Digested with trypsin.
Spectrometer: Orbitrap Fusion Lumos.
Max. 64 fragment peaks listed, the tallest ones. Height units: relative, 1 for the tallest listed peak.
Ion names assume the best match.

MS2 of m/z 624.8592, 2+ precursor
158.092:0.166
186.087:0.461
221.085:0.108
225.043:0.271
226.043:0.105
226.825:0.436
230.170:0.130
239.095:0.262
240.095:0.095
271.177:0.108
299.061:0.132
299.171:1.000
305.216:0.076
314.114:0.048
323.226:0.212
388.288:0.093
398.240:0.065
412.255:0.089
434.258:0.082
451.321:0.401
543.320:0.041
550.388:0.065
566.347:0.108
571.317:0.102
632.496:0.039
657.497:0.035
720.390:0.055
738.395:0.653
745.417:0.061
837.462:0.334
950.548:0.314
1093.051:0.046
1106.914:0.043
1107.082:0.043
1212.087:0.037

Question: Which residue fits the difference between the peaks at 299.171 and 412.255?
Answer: Measured gap 113.084 versus residue mass 113.084: a match to leucine or isoleucine (L/I).

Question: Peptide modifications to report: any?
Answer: Yes. To be listed: a TMTpro tag on K9.

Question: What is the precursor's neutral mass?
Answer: Using (m/z − 1.00728) × 2, the mass is 1247.704 Da.

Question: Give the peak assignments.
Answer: 451.321 [y1 +K(tmtpro)] | 566.347 [y2 +D] | 738.395 [y4 +DG] | 837.462 [y5 +V] | 950.548 [y6 +L] | 186.087 [b2 +NA] | 299.171 [b3 +I] | 412.255 [b4 +L] | 720.390 [y4-H2O] | 158.092 [a2] | 271.177 [a3] | 305.216 [intact tag]

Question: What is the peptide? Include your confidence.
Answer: NAILVDGDK(tmtpro)
Estimated probability: 99%
Alternatives: none in contention

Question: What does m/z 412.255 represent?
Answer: The annotation at m/z 412.255 is b4, which stands for the first 4 residues (NAIL), charge 1+.

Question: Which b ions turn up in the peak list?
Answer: b2, b3 and b4.

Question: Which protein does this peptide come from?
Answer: 4-hydroxyphenylpyruvate dioxygenase (Bd3543, Q6MHJ8), residues 291 to 299.